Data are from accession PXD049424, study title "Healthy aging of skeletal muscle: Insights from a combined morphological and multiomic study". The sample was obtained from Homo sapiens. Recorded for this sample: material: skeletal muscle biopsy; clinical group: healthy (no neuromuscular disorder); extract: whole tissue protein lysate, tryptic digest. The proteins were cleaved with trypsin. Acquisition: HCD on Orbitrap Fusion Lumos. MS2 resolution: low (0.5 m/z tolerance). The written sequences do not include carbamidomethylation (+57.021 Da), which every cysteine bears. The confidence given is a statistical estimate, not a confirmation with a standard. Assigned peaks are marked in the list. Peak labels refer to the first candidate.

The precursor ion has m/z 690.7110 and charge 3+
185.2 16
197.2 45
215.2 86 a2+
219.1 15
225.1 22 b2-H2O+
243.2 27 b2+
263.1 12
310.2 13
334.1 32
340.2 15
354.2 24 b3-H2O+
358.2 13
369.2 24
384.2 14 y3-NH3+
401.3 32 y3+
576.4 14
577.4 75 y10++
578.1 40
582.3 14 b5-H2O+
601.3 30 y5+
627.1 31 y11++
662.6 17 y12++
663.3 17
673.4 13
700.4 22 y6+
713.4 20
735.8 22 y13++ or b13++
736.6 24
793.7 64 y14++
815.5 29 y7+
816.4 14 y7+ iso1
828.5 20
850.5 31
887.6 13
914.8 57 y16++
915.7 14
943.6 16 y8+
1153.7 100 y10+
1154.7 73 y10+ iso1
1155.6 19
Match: EIELDFAVPLKDVTVPER [almost certain]
Modifications: none | Monoisotopic mass: 2069.1045 Da | Mass error: +3.2 ppm | Source protein: Titin (TTN, Q8WZ42) | Order not fixed by the main ion series: E1-I2, E3-L4, D5-F6, P9-L10, T14-V15, P16-R18